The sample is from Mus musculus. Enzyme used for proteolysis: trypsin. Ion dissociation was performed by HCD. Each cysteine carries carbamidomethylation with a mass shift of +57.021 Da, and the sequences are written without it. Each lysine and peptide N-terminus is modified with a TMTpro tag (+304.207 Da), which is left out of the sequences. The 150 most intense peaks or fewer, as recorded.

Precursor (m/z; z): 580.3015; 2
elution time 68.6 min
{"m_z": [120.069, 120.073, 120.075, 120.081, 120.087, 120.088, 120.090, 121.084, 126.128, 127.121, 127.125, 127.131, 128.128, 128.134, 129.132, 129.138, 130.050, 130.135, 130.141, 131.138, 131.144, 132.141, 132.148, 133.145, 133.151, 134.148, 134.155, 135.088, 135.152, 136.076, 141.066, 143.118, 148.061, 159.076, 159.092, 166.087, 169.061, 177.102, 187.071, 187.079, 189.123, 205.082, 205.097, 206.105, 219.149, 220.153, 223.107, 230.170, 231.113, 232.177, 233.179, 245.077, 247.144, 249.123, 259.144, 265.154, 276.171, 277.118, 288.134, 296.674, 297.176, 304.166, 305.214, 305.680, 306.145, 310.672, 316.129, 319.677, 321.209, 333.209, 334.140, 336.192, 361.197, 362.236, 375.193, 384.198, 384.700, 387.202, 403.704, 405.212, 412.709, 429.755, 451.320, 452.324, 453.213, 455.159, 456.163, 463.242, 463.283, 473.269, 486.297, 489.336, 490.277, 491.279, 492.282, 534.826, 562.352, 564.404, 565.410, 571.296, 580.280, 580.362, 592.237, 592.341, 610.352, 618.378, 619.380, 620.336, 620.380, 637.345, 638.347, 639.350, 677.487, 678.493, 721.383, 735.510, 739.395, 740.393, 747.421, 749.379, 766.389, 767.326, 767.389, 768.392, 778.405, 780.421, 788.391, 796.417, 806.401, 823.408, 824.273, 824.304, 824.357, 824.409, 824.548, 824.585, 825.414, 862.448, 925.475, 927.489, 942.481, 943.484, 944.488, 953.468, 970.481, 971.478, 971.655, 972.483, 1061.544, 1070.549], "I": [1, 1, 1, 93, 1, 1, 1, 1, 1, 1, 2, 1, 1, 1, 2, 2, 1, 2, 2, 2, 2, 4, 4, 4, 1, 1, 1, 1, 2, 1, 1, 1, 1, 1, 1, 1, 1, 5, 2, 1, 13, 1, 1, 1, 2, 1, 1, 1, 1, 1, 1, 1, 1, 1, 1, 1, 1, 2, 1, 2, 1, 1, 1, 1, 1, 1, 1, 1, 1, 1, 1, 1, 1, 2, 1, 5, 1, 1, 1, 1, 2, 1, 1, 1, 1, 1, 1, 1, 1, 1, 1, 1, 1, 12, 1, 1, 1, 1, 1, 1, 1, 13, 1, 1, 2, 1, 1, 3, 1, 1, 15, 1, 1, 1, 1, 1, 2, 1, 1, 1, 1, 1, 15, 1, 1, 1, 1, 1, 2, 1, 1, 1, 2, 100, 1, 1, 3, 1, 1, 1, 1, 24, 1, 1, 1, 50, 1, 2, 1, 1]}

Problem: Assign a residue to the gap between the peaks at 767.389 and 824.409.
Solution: The step is 57.020; glycine (G) has residue mass 57.021 and matches it.

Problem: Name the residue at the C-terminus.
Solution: It is alanine (A).

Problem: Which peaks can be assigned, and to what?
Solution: 189.123 (y2 +VA); 336.192 (y3 +F); 362.236 (b1 +G); 491.279 (b2 +E); 638.347 (b3 +F); 767.389 (b4 +E); 824.409 (b5 +G); 971.478 (b6 +F); 1070.549 (b7 +V); 473.269 (b2-H2O); 620.336 (b3-H2O); 749.379 (b4-H2O); 806.401 (b5-H2O); 953.468 (b6-H2O); 463.283 (a2); 610.352 (a3); 739.395 (a4); 796.417 (a5); 943.484 (a6); 571.296 (precursor-H2O²⁺); 159.076 (internal-EG-CO); 169.061 (internal-EG-H2O); 177.102 (internal-GF-CO); 187.071 (internal-EG); 205.097 (internal-GF); 219.149 (internal-FV-CO); 247.144 (internal-FV); 249.123 (internal-EF-CO); 277.118 (internal-EF); 304.166 (internal-GFV); 316.129 (internal-FEG-H2O); 334.140 (internal-FEG); 120.081 (immonium F); 305.214 (tag ion); 126.128 (reporter); 127.121 (reporter); 127.125 (reporter); 127.131 (reporter); 128.128 (reporter); 128.134 (reporter); 129.132 (reporter); 129.138 (reporter); 130.135 (reporter); 130.141 (reporter); 131.138 (reporter); 131.144 (reporter); 132.141 (reporter); 132.148 (reporter); 133.145 (reporter); 133.151 (reporter); 134.148 (reporter); 134.155 (reporter); 135.152 (reporter); 220.153 (internal-FV-CO iso1); 492.282 (b2 iso1); 639.350 (b3 iso1); 740.393 (a4 iso1); 768.392 (b4 iso1); 825.414 (b5 iso1); 944.488 (a6 iso1); 972.483 (b6 iso1)

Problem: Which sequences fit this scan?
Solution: GEFEGFVA
Estimated confidence: 0.99

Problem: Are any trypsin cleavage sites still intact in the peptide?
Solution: None.

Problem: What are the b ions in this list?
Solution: b1, b2, b3, b4, b5, b6 and b7.

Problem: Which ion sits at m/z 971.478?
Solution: m/z: 971.478 | Ion: b6 | Description: the first 6 residues (GEFEGF), charge 1+

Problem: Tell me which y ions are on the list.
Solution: y2 and y3.